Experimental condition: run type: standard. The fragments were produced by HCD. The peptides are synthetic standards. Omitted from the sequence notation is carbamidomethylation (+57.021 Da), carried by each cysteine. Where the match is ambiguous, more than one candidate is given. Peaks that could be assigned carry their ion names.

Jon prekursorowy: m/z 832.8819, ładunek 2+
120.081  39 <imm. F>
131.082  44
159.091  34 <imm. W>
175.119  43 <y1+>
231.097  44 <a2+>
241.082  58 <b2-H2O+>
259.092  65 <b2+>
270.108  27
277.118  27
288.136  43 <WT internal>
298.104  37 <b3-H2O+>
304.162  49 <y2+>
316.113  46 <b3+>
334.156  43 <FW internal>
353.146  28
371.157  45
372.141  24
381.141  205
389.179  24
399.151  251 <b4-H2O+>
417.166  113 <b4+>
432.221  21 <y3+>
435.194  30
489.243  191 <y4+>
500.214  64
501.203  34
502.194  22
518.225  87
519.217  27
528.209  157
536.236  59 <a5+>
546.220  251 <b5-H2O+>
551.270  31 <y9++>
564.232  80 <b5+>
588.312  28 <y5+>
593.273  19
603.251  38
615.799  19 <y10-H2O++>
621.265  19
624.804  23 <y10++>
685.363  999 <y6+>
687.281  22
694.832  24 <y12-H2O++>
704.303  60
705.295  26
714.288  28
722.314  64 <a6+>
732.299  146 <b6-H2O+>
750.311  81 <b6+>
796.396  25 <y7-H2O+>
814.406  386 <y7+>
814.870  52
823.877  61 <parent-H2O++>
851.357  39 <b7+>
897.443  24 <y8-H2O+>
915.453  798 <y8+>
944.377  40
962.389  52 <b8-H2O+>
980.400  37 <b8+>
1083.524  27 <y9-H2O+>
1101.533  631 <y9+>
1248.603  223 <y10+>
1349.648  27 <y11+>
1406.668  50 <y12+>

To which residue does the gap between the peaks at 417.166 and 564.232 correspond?
Observed difference: 147.066. Matching residue: phenylalanine (F). Residue mass: 147.068.

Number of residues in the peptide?
14 residues long.

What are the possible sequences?
- EEGTFWTEPVGQER (confidence 99%)

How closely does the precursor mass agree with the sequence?
The computed m/z is 832.8812; the error is therefore +0.9 ppm.